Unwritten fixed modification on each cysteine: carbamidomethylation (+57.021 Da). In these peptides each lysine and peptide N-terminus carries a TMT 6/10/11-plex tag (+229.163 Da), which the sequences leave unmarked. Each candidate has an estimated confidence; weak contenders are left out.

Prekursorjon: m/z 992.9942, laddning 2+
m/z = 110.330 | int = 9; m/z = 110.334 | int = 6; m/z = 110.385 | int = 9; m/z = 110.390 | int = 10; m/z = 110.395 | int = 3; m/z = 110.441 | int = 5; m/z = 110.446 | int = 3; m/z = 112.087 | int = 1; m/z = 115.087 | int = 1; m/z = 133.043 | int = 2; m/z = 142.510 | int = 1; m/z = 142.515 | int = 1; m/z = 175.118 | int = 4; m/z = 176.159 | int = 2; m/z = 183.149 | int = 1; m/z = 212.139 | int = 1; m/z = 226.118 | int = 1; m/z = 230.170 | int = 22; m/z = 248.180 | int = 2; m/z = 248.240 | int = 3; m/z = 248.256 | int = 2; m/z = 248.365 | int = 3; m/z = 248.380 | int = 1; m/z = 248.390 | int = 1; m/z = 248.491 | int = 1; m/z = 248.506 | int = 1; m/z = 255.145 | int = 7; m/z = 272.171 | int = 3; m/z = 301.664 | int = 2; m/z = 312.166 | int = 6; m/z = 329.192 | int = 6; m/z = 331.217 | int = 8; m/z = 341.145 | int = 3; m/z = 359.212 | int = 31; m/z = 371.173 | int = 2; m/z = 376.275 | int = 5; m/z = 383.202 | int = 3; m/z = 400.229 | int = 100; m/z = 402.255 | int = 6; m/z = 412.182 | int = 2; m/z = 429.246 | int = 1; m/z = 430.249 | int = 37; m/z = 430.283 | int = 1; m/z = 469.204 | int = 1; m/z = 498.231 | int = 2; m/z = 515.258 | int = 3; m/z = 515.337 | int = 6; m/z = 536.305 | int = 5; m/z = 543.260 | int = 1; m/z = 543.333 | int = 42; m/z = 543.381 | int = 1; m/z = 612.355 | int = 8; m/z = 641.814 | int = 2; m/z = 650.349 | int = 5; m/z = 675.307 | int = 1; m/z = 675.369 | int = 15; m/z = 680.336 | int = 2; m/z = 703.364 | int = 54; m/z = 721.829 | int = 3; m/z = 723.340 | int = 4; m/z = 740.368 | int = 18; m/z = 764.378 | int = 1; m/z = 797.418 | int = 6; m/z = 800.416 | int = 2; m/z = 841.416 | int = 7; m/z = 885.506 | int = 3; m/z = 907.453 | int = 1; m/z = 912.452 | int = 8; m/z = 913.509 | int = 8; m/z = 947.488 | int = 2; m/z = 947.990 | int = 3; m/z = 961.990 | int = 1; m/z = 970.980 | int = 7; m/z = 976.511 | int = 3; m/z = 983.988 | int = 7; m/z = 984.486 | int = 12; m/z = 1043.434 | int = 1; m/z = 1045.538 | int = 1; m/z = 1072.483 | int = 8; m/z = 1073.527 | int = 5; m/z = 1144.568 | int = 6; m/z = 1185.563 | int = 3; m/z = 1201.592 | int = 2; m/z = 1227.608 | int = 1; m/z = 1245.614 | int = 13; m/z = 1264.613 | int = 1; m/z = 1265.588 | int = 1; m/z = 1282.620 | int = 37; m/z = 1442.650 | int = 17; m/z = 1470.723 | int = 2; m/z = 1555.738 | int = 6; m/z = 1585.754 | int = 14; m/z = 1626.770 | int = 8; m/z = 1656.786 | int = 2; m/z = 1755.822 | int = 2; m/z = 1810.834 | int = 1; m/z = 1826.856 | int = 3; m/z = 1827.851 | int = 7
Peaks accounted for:
175.118: y1 +R
272.171: y2 +P
329.192: y3 +G
400.229: y4 +A
515.258: y5 +D
740.368: y7 +PQ
841.416: y8 +T
912.452: y9 +A
1072.483: y10 +C
1185.563: y11 +L
1282.620: y12 +P
641.814: y12^2+
1442.650: y13 +C
721.829: y13^2+
1555.738: y14 +L
1626.770: y15 +A
359.212: b1 +E
430.249: b2 +A
543.333: b3 +L
703.364: b4 +C
800.416: b5 +P
1073.527: b7 +LC
1144.568: b8 +A
1245.614: b9 +T
1470.723: b11 +PQ
1585.754: b12 +D
1656.786: b13 +A
255.145: y2-17
312.166: y3-17
383.202: y4-17
498.231: y5-17
723.340: y7-17
1264.613: y12-18
1265.588: y12-17
1227.608: b9-18
331.217: a1
402.255: a2
515.337: a3
675.369: a4
1045.538: a7
983.988: parent-18^2+
984.486: parent-17^2+
226.118: int PQ
341.145: int PQD
371.173: int LCP
412.182: int PQDA
469.204: int PQDAG
543.260: int PLCAT
112.087: imm(R-17)
133.043: imm(C(cam))
230.170: intact tag
Possible peptides:
* EALCPLCATPQDAGPR, 99%
Modifications: only the fixed ones
Elemental formula: C80[13C]4H138N23[15N]O27S2
Monoisotopic mass: 1983.9709 Da
Share of listed intensity explained: 79%
Backbone bonds with an ion: 14 of 15
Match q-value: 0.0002
Residues whose order the peaks leave open: P10-Q11

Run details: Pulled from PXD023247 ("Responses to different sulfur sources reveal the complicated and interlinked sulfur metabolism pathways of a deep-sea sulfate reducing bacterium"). Source species: Oceanidesulfovibrio marinus. Recorded for this sample: run type: fraction series; strain: CS1; material: cells. Proteins were cut into peptides with trypsin. Recorded with HCD fragmentation (instrument: Q Exactive Plus).